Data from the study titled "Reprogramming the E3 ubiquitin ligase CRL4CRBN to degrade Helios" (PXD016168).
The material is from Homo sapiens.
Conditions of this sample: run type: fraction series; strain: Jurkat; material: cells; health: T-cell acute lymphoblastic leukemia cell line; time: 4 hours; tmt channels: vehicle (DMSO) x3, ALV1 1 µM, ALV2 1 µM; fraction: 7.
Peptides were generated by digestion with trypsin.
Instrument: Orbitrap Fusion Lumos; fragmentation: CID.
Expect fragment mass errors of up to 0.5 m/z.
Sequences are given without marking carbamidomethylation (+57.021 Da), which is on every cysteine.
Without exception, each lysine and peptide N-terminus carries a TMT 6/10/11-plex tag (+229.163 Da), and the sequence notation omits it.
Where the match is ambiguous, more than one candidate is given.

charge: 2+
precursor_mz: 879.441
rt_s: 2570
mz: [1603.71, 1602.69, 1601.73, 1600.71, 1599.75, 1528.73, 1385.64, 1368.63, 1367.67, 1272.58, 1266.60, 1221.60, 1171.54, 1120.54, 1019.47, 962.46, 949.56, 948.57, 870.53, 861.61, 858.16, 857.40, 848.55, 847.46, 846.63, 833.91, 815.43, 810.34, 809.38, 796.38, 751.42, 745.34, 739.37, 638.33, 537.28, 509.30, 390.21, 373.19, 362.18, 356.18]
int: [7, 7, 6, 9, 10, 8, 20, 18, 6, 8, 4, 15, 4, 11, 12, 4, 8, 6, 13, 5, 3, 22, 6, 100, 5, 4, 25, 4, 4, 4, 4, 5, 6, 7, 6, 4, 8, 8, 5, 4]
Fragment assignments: y3 +PTR at 373.19, y9 at 962.46, y10 +G at 1019.47, y11 +T at 1120.54, y12 +T at 1221.60, y13 +F at 1368.63, b1 +C at 390.21, b2 +F at 537.28, b3 +T at 638.33, b4 +T at 739.37, b5 +G at 796.38, b9 at 1171.54, b10 +T at 1272.58, b11 +I at 1385.64, y3-NH3 at 356.18, y8-H2O at 857.40, b11-H2O at 1367.67, a1 at 362.18, a2 at 509.30, p-H2O++ at 870.53
Peptide matches:
#1 CFTTGSSSNTIPTR (very high)
Modified residues: only the fixed ones
Bond coverage: 8 of 13
Source protein: RecQ-mediated genome instability protein 1 (RMI1, Q9H9A7)
Location: 268-281
Order taken from the database: S6-N9, P12-R14